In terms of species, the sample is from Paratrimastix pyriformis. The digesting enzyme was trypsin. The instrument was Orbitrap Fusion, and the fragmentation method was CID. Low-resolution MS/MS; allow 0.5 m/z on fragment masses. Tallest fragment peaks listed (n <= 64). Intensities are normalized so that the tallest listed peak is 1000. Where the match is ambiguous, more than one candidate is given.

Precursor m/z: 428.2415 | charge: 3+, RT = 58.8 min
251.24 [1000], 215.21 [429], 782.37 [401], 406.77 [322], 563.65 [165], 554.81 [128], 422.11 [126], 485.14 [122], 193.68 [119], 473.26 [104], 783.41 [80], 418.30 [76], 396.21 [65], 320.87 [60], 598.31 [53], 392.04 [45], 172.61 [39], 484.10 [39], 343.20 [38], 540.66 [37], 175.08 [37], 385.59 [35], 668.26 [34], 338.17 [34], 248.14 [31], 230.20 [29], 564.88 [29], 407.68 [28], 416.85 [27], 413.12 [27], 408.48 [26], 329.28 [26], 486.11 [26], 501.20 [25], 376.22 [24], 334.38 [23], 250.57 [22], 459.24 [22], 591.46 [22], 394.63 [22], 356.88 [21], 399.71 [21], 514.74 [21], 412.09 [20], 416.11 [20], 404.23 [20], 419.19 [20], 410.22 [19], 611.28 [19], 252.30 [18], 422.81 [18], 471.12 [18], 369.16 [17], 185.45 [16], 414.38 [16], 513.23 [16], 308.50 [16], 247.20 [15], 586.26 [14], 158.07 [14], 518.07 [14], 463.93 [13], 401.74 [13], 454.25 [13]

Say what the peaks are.
- 175.08: y(1)
- 338.17: y(2)
- 485.14: y(3)
- 782.37: y(6)
- 193.68: b(1)(2+)
- 501.20: b(2)
- 251.24: b(2)(2+)
- 399.71: b(5)(2+)
- 554.81: b(7)(2+)
- 473.26: a(2) or b(6)(2+)
- 422.11: p-18(3+)
- 486.11: y(3)+i
- 783.41: y(6)+i

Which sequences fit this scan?
(+229.16)-RDPSIFYR, 99%

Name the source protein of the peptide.
NAD-dependent protein deacetylase sirtuin-1 (PAPYR_10363, A0ABQ8U686), residues 122 to 129.